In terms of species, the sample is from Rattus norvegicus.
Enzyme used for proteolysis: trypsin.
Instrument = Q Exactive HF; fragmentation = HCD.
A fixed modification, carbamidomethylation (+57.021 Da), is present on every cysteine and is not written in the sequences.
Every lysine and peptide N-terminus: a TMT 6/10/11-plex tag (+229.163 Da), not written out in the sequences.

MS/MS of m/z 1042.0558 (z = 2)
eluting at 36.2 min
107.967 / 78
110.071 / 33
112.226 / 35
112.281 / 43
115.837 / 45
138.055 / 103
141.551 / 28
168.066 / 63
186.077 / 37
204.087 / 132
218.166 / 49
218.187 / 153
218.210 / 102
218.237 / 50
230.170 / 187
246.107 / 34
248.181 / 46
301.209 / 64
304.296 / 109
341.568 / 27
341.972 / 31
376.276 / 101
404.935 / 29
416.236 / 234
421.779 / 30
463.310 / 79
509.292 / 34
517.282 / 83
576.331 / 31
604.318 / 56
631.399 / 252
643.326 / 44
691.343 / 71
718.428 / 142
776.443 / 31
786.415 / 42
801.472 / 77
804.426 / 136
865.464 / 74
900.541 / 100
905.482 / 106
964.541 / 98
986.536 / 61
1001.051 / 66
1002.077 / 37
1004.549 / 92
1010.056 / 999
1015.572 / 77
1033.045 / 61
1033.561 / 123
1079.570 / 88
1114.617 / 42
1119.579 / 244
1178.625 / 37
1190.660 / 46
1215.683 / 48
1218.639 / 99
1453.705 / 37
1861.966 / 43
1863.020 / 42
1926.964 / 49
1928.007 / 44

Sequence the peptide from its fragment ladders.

Since the precursor at m/z 1042.0558 has charge 2+, its neutral mass is 2082.097 Da.

For the y series, read from the C-terminus and start from water plus a proton (19.018):
y1 376.276: +357.258 = K(+229.16)
y2 463.310: +87.034 = S
y4 631.399: +168.089 = a gap consistent with A + P
y5 718.428: +87.029 = S
y6 865.464: +147.036 = M(+15.99)
y7 964.541: +99.077 = V
y8 1079.570: +115.029 = D
y9 1178.625: +99.055 = V
From the final y ion to the full peptide (MH+): 904.48 = residues not identified by this step

Series: b; read from: N-terminus; start: a proton (1.007):
b1 301.209: +300.202 = A with the terminal +229.16
b2 416.236: +115.027 = D
b3 517.282: +101.046 = T
b4 604.318: +87.036 = S
b5 691.343: +87.025 = S
b6 804.426: +113.083 = L/I
b7 905.482: +101.056 = T
b8 1004.549: +99.067 = V
b9 1119.579: +115.030 = D
b10 1218.639: +99.060 = V

Putting the steps together: ADTSSLTVDVM[Oxidation]S(168.089 Da)SK. This is not a full sequence. L stands for leucine or isoleucine, which have the same mass.

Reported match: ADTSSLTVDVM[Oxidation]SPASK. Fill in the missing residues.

PA weighs 168.090, for the gap of 168.089.
Its calculated mass is 2082.092 Da, and the precursor gives 2082.097.

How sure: 99%
Fragment annotation: 230.170: intact tag | 301.209: b1 | 376.276: y1 | 416.236: b2 | 463.310: y2 | 517.282: b3 | 604.318: b4 | 631.399: y4 | 691.343: b5 | 718.428: y5 | 786.415: b6-H2O | 801.472: y6-CH4SO | 804.426: b6 | 865.464: y6 | 900.541: y7-CH4SO | 905.482: b7 | 964.541: y7 | 986.536: b8-H2O | 1004.549: b8 | 1010.056: precursor-CH4SO^2+ | 1015.572: y8-CH4SO | 1033.045: precursor-H2O^2+ | 1079.570: y8 | 1119.579: b9 | 1178.625: y9 | 1215.683: y10-CH4SO | 1218.639: b10